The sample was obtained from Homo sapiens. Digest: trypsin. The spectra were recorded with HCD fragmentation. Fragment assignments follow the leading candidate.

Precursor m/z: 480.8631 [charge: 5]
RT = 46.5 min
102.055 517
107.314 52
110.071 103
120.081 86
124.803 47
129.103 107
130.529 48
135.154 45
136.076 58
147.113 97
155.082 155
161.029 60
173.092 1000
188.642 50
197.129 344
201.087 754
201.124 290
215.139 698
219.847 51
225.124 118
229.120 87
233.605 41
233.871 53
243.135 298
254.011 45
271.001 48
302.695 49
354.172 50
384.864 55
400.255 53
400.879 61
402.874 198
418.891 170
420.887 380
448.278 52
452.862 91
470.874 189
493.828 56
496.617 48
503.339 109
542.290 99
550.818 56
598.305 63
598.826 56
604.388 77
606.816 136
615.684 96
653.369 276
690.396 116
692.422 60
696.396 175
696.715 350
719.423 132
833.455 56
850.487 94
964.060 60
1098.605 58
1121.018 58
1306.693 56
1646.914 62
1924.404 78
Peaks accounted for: 173.09: a2; 201.09: b2; 102.06: immonium E; 653.37: y17^3; 696.40: y18^3; 719.42: y6; 503.34: y4; 129.10: y1-H2O; 147.11: y1; 615.68: y16^3; 604.39: y5; 302.70: y5^2
Putative IDs:
1) AELELELGRIRSNAEDTLRSK [very likely]
Mods: none
Precursor mass error: +0.9 ppm
Intensity explained: 38%
Bond coverage: 8 of 20
From protein: Plectin (PLEC, Q15149)
Stretches of unproven order: A1-E2, E6-E15, L18-S20